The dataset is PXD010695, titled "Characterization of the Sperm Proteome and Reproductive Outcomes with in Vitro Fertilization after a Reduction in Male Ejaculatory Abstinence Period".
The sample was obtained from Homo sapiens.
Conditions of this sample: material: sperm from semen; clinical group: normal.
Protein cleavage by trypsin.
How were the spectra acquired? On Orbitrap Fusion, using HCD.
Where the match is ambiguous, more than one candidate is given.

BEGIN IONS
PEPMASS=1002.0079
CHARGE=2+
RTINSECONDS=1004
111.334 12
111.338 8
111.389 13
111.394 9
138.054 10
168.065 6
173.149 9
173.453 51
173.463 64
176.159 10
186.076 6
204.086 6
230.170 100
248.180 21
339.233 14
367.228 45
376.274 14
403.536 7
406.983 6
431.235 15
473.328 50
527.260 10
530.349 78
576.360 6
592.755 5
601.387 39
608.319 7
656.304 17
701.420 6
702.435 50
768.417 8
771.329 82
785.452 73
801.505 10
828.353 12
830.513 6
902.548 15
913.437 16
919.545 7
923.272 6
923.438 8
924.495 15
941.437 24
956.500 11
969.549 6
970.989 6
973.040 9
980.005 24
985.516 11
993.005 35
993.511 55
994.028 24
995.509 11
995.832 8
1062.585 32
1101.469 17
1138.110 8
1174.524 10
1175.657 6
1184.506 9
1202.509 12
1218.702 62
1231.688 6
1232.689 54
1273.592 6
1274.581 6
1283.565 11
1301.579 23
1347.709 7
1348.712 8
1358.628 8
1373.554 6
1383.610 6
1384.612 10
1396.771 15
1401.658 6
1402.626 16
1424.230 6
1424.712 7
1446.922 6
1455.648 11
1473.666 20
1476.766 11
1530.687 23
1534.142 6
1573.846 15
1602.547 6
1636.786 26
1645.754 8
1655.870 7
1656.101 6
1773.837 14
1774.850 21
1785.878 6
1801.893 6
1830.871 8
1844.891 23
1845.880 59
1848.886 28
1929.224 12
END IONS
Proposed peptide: (tmt)-HC(cam)EDGIC(cam)TVTAGPK(tmt) (99%)
Modified residues: a TMT 6/10/11-plex tag on the N-terminus, carbamidomethylation on C2, carbamidomethylation on C7 and a TMT 6/10/11-plex tag on K14 | Chemical formula: C78[13C]8H141N21[15N]2O27S2 | Calculated mass: 2002.0018 Da | Mass error: -0.3 ppm | Intensity explained: 54% | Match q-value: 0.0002 | Observed mass: 2002.001 Da | Residues whose order the peaks leave open: none
Annotation:
376.27,y1
473.33,y2
530.35,y3
601.39,y4
702.44,y5
801.51,y6
902.55,y7
1062.59,y8
1175.66,y9
1232.69,y10
1347.71,y11
1476.77,y12
1636.79,y13
367.23,b1
527.26,b2
656.30,b3
771.33,b4
828.35,b5
941.44,b6
1101.47,b7
1202.51,b8
1301.58,b9
1402.63,b10
1473.67,b11
1530.69,b12
923.44,b6-H2O
1184.51,b8-H2O
592.76,b8-H2O++
1283.57,b9-H2O
1384.61,b10-H2O
1455.65,b11-H2O
339.23,a1
913.44,a6
1174.52,a8
1273.59,a9
993.01,prec-H2O++
230.17,intact tag
993.51,prec-H2O++ iso1
1348.71,y11 iso1